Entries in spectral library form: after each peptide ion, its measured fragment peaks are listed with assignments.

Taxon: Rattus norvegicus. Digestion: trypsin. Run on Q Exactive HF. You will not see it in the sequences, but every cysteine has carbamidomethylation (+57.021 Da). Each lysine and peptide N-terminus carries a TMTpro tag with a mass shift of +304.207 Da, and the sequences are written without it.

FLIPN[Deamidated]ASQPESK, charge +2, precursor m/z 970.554
(110.07, 2)
(120.08, 2) (immonium F)
(138.05, 5)
(179.17, 2)
(204.09, 3)
(230.17, 10)
(232.18, 3)
(233.18, 8)
(284.12, 3) (PN[Deamidated]A internal)
(305.21, 13) (cleaved tag)
(323.23, 4)
(388.29, 4)
(424.29, 11) (a1+)
(451.32, 16) (y1+)
(452.28, 50) (b1+)
(481.20, 2)
(499.21, 4) (PN[Deamidated]ASQ internal)
(537.37, 7) (a2+)
(538.35, 19) (y2+)
(565.37, 92) (b2+)
(604.31, 4)
(608.33, 2)
(650.46, 17) (a3+)
(667.39, 2) (y3+)
(678.45, 100) (b3+)
(725.31, 2)
(746.44, 3) (y4-H2O+)
(764.45, 99) (y4+)
(874.50, 2) (y5-H2O+)
(875.48, 7) (y5-NH3+)
(890.53, 16) (b5+)
(892.51, 6) (y5+)
(958.45, 3)
(961.57, 6) (b6+)
(962.05, 3) (p-NH3++)
(979.54, 11) (y6+)
(1030.49, 2)
(1048.60, 7) (b7+)
(1050.58, 21) (y7+)
(1065.63, 3)
(1102.52, 9)
(1105.53, 10)
(1148.67, 3) (a8+)
(1158.65, 5) (b8-H2O+)
(1165.60, 4) (y8+)
(1176.66, 12) (b8+)
(1244.64, 9) (y9-H2O+)
(1246.63, 3)
(1262.66, 91) (y9+)
(1375.74, 9) (y10+)
(1401.77, 2)
(1403.75, 2)
(1488.83, 5) (y11+)
(1507.78, 4)
(1564.83, 2)
(1635.88, 3)
(1708.92, 4)
(1711.93, 2)
(1762.94, 5)
(1765.95, 4)
(1779.96, 53)
(1783.97, 38)
(1809.95, 3)
(1940.09, 95) (p+)
Est. probability: 99%